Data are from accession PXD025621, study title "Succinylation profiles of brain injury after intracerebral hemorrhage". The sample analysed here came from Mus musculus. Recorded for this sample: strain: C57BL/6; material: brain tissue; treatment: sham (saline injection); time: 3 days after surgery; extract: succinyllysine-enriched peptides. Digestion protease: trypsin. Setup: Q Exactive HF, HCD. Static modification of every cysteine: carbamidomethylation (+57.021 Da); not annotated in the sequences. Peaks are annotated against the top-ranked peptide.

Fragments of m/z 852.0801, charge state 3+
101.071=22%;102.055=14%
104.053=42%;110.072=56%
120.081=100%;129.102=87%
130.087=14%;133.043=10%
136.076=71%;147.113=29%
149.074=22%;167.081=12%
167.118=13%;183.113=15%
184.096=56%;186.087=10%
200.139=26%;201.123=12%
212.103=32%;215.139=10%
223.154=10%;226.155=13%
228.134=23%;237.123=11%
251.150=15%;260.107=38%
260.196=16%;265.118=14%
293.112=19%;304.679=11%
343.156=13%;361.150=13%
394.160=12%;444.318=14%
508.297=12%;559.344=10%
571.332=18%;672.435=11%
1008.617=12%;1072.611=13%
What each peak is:
imm. Q	101.071
imm. E	102.055
imm. M	104.053
y1-H2O	129.102
y1-NH3	130.087
imm. C(cam)	133.043
imm. Y	136.076
y1	147.113
b2	260.107
y2	260.196
b3	361.150
int TYE	394.160
y4	444.318
y9²⁺	508.297
y5	559.344
y6	672.435
y10	1072.611
Candidate: MQTYEVDLNK(succ)CGPM(ox)VLDALIK
Match confidence: high, 90%
Modifications: succinylation on K10 and oxidation on M14
Chemical formula: C110H180N26O37S3
Theoretical neutral mass: 2553.2165 Da
Matched intensity: 45%
Bond coverage: 9 of 20
Organism: Mus musculus
Precursor neutral mass: 2553.218 Da